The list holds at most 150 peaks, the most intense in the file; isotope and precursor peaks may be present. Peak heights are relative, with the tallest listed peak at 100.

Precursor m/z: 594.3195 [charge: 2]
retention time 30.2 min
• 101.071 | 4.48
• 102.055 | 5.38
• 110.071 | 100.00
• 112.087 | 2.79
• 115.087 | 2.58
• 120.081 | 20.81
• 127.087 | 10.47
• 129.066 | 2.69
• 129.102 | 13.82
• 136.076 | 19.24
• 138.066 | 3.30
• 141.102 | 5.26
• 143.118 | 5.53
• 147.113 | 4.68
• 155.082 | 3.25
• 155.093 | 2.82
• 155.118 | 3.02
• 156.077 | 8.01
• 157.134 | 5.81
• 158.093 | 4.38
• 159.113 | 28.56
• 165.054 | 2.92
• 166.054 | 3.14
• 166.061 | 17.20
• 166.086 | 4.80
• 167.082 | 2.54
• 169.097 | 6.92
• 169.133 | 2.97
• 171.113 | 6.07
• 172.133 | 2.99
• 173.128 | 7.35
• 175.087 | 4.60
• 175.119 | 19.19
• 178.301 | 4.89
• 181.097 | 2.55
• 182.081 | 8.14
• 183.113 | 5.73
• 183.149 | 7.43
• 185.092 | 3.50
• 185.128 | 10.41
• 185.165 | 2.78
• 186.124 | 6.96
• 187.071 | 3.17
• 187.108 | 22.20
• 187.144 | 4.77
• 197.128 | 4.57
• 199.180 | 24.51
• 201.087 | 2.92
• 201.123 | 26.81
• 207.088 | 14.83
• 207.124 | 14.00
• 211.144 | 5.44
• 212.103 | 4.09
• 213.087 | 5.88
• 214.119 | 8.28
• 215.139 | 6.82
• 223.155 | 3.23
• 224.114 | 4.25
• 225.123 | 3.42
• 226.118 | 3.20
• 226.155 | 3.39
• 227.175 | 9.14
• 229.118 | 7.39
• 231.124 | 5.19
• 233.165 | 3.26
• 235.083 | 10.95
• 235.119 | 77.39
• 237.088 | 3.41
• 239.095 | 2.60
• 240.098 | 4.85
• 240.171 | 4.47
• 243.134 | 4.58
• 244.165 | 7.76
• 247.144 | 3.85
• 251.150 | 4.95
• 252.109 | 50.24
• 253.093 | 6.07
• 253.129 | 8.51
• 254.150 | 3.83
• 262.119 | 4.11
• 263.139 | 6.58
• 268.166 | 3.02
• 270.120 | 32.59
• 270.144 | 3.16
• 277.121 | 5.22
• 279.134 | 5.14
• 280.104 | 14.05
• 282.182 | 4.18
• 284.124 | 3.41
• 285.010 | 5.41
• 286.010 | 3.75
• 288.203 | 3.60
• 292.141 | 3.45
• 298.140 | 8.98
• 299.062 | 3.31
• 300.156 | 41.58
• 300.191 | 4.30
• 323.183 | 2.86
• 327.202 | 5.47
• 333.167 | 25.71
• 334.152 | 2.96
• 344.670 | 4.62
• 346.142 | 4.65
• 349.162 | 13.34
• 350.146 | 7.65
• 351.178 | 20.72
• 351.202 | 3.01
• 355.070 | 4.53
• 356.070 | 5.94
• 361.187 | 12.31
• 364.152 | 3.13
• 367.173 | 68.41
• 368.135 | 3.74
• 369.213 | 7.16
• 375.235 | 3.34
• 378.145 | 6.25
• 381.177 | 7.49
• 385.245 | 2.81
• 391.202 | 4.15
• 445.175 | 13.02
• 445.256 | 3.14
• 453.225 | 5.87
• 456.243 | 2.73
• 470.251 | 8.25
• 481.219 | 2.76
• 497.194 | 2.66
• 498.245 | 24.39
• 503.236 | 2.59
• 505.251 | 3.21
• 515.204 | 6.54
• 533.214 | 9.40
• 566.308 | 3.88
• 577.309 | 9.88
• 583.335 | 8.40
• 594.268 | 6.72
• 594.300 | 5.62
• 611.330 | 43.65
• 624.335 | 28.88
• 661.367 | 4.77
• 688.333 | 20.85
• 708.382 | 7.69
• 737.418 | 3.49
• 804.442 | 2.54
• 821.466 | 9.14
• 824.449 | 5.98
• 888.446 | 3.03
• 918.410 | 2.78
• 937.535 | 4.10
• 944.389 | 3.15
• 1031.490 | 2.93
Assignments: 110.071 is Imm-H, 120.081 is Imm-F, 224.114 is a(2), 235.083 is b(2)-NH3, 252.109 is b(2), 253.093 is y(2)-NH3, 270.120 is y(2), 323.183 is a(3), 333.167 is b(3)-H2O, 334.152 is b(3)-NH3, 349.162 is y(3)-H2O, 350.146 is y(3)-NH3, 351.178 is b(3), 361.187 is internal-NVF, 367.173 is y(3), 445.256 is internal-PIPH, 470.251 is a(4), 481.219 is b(4)-NH3, 498.245 is b(4), 577.309 is y(5), 583.335 is a(5), 611.330 is b(5), 708.382 is b(6), 804.442 is b(7)-NH3, 821.466 is b(7)
Best match: HNVFIPIPHN
Conf.: 0.99
Modified residues: none
Chemical formula: C56H82N16O13
Monoisotopic mass: 1186.6247 Da
Precursor mass error: -0.2 ppm
Intensity explained: 35%
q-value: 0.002
Measured neutral mass: 1186.624 Da
Residues the ladder does not order: H1-N2, H9-N10

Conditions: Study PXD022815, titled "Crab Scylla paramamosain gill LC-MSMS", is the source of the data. The specimen is from Scylla paramamosain. The digestion used trypsin. How were the spectra acquired? On Orbitrap Fusion Lumos, using HCD.